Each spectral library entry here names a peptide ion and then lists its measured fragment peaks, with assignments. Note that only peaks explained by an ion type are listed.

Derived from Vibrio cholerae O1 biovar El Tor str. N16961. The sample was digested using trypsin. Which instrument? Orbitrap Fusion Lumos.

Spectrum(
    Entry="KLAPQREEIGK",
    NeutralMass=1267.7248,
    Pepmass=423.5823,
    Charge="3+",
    mass_to_charge=[101.071,129.102,130.086,147.112,204.134,225.159,417.905,478.762,514.279,570.824],
    RelativeIntensity=[17,100,20,36,23,18,20,81,73,34],
    annotation=["imm Q","y1-H2O","y1-NH3","y1","y2","b2-NH3","precursor-NH3^3","y8^2","y9^2","y10^2"]
)
Posterior probability: 99%

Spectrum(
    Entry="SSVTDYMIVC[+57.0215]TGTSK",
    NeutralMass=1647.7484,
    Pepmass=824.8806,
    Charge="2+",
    mass_to_charge=[129.103,136.076,147.113,175.072,201.123,256.129,380.146,392.216,493.264,653.292,752.361,865.446,979.450,996.484,1159.546,1274.571,1375.631],
    RelativeIntensity=[29,45,25,24,41,56,26,31,37,93,100,82,30,82,41,38,40],
    annotation=["y1-H2O","imm Y","y1","b2","int. VT","b3-H2O","int. TDY","y4","y5","y6","y7","y8","y9-NH3","b9","y10","y11","y12"]
)
Posterior probability: 99%